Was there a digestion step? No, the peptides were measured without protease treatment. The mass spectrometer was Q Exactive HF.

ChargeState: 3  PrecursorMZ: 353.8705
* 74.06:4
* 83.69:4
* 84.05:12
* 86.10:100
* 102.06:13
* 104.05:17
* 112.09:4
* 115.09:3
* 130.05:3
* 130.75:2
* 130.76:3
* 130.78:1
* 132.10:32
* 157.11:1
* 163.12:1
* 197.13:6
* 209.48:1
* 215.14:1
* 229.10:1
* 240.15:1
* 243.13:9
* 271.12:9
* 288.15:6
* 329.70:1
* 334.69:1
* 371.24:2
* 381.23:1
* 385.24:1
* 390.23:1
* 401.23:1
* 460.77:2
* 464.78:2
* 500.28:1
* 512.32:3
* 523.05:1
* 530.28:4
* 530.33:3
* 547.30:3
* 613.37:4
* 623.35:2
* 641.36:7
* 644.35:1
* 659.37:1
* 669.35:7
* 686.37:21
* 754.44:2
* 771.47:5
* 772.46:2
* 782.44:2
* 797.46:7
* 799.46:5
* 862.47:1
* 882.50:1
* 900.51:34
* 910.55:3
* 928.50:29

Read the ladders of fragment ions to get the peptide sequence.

Precursor at m/z 353.8705 and 3+, hence neutral mass 1058.590 Da.

From the C-terminus, the y series, with water plus one proton (19.018) as its origin:
y1 132.10: +113.08 = L/I
y? 530.33: +398.23 = an open gap
y? 659.37: +129.04 = E
y? 772.46: +113.09 = L/I
From the final y ion to the whole peptide (MH+): 287.14 = a gap (could be M + R, or T + W, in either order)

Reading from the N-terminal end, the b series starts at a proton (1.007):
b2 288.15: +287.14 = a gap (could be M + R, or T + W, in either order)
b3 401.23: +113.08 = L/I
b4 530.28: +129.05 = E
b5 686.37: +156.09 = R
b6 799.46: +113.09 = L/I
b7 928.50: +129.04 = E
How far from the last b ion to MH+ minus water? 113.09 = L/I

Putting the steps together: [287.14]LERLEL. This is not a full sequence. Any L could be I.

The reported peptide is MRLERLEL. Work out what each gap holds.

287.14 = MR (calculated 287.142)
Peptide mass: 1058.591 Da (calculated).

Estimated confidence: 99%
What each peak is: 84.05 is imm E-H2O | 86.10 is imm L/I | 102.06 is imm E | 104.05 is imm M | 112.09 is imm R-NH3 | 132.10 is y1 | 243.13 is y2-H2O | 271.12 is b2-NH3 | 288.15 is b2 | 334.69 is b5-H2O++ | 401.23 is b3 | 464.78 is y7++ | 512.32 is y4-H2O | 530.28 is b4 | 530.33 is y4 | 641.36 is y5-H2O | 659.37 is y5 | 669.35 is b5-NH3 | 686.37 is b5 | 754.44 is y6-H2O | 771.47 is a6 | 772.46 is y6 | 782.44 is b6-NH3 | 799.46 is b6 | 900.51 is a7 | 910.55 is y7-H2O | 928.50 is b7